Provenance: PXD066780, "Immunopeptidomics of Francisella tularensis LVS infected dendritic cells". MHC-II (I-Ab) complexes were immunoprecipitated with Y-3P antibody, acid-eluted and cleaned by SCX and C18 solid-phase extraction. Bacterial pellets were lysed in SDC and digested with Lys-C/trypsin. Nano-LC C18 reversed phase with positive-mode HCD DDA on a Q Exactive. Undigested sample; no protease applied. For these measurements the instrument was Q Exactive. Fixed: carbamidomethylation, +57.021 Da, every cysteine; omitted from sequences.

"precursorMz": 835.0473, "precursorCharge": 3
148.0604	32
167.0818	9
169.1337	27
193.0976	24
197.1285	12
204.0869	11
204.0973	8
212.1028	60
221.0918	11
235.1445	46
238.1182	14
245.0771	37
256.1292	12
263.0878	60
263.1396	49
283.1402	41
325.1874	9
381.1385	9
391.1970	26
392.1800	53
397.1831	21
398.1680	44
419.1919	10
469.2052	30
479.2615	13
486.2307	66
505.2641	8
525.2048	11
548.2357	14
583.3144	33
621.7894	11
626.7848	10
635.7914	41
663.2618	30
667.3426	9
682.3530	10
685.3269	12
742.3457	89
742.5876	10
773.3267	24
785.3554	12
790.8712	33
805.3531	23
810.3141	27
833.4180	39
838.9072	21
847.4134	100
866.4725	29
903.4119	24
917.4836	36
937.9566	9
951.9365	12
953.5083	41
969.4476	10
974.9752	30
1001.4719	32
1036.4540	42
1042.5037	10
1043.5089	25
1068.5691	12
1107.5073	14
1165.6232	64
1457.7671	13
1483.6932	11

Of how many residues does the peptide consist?
It contains 22 residues.

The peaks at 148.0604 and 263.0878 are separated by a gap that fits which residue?
The observed gap, 115.0274, agrees with the residue mass of aspartate (D), 115.0269.

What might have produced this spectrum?
#1 DGNHTLFHNPHVNPLPTGYEDE (0.99)

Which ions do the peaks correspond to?
mz,ion
148.0604,y1 +E
263.0878,y2 +D
810.3141,y7
525.2048,b5
785.3554,b7 +LF
1036.4540,b9 +HN
635.7914,b11++ +PH
685.3269,b12++ +V
1483.6932,b13 +N
742.3457,b13++
790.8712,b14++ +P
847.4134,b15++ +L
974.9752,b18++ +PTG
245.0771,y2-H2O
626.7848,b11-H2O++
838.9072,b15-NH3++
937.9566,b17-NH3++
238.1182,int. PTG-H2O
256.1292,int. PTG
325.1874,int. NPL
419.1919,int. PTGY
548.2357,int. PTGYE
663.2618,int. PTGYED

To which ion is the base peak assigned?
Peak m/z 847.4134 -> b15++: the first 15 residues (DGNHTLFHNPHVNPL), charge 2+.

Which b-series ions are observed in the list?
b5, b7, b9, b11, b12, b13, b14, b15 and b18.